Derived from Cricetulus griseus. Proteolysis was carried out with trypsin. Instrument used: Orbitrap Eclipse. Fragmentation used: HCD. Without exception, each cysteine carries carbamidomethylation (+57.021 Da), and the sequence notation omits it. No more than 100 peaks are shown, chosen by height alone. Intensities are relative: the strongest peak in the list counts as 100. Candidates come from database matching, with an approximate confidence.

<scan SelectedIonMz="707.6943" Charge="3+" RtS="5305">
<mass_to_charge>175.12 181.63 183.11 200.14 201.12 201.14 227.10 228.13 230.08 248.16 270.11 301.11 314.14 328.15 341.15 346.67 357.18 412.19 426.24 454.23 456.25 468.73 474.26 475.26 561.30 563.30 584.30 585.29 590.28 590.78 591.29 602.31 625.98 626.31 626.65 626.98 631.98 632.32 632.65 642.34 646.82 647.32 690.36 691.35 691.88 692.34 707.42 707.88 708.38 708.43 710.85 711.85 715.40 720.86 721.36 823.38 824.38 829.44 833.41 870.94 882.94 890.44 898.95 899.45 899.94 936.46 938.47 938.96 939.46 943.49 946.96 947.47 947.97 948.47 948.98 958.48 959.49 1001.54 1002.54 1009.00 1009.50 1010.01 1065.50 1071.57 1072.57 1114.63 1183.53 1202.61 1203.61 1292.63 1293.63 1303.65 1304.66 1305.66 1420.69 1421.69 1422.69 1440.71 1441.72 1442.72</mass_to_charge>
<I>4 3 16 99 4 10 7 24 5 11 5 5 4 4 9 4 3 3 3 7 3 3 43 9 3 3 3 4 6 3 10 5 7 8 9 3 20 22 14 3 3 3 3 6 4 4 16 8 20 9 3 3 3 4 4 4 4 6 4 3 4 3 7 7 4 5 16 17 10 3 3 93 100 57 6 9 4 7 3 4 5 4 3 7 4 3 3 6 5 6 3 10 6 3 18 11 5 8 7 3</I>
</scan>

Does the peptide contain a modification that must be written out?
No, none to report.

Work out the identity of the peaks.
248.16 (y2 +TK), 474.26 (y4 +PE), 602.31 (y5 +Q), 715.40 (y6 +L), 829.44 (y7 +N), 958.48 (y8 +E), 1071.57 (y9 +I), 1202.61 (y10 +M), 1303.65 (y11 +T), 1440.71 (y12 +H), 720.86 (y12²⁺), 898.95 (y16²⁺), 947.47 (y17²⁺ +P), 631.98 (y17³⁺), 228.13 (b2 +NL), 1292.63 (b12), 646.82 (b12²⁺), 456.25 (y4-H2O), 584.30 (y5-H2O), 585.29 (y5-NH3), 711.85 (y12-H2O²⁺), 938.47 (y17-H2O²⁺), 200.14 (a2), 227.10 (internal PE), 270.11 (internal PGD), 328.15 (internal PET), 341.15 (internal PGDA), 357.18 (internal IEN), 454.23 (internal PGDAI), 591.29 (internal PGDAIH), 201.14 (a2+i), 475.26 (y4+i), 632.32 (y17³⁺+i), 632.65 (y17³⁺+2i), 647.32 (b12²⁺+i), 721.36 (y12²⁺+i), 899.45 (y16²⁺+i), 938.96 (y17-H2O²⁺+i), 939.46 (y17-H2O²⁺+2i), 947.97 (y17²⁺+i), 948.47 (y17²⁺+2i), 948.98 (y17²⁺+3i), 959.49 (y8+i), 1072.57 (y9+i), 1203.61 (y10+i), 1293.63 (b12+i), 1304.66 (y11+i), 1305.66 (y11+2i), 1441.72 (y12+i), 1442.72 (y12+2i)

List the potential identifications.
NLPGDAIHTMIENLQPETK (prob. 0.99)